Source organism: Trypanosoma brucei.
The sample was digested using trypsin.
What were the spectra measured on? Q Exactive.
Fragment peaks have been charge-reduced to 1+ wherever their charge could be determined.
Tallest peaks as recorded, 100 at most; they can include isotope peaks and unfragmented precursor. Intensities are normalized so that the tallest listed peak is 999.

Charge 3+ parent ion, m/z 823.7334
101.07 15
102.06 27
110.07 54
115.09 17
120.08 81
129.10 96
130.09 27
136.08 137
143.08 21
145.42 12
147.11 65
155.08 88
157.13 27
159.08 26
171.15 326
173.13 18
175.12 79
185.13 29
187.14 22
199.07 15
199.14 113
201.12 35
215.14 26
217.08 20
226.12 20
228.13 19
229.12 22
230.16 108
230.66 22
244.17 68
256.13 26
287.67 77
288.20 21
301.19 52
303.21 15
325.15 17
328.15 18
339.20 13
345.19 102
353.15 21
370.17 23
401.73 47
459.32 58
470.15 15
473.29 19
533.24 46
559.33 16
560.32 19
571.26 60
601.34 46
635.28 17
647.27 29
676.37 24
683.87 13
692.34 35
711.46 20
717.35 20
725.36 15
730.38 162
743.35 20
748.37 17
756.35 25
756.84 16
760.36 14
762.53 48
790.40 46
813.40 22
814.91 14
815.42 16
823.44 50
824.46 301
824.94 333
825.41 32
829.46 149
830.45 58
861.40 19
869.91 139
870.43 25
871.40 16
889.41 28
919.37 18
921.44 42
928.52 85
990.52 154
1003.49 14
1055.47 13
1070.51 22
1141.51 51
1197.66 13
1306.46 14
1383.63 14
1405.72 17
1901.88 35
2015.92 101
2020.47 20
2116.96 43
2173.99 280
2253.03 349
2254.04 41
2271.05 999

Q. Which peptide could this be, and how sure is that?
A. VVPGTNYNLEIQC(triox)GMIDDRRK
ID confidence: very likely, 90%

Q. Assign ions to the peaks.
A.
101.07	Imm-Q
102.06	Imm-E
129.10	y1-18
130.09	y1-17
136.08	Imm-Y
147.11	y1
155.08	int. PG
159.08	int. GT
171.15	a2
199.14	b2
201.12	int. ID-28
228.13	int. NL
229.12	int. ID
230.16	y3^2
230.66	y3^2 iso1
256.13	int. PGT
287.67	y4^2
303.21	y2
345.19	y5^2
370.17	int. PGTN
401.73	y6^2
459.32	y3
571.26	y9^2
635.28	y10^2
647.27	int. PGTNYN
756.35	y12^2
861.40	y14-17^2
869.91	y14^2
990.52	y8
1070.51	b10-17
1141.51	y9
1901.88	y15
2015.92	y16
2116.96	y17
2173.99	y18
2253.03	y19-18
2254.04	y19-18 iso1
2271.05	y19

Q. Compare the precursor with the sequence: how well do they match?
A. The deviation from the calculated m/z of 823.7335 is -0.2 ppm.

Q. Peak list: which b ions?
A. b2.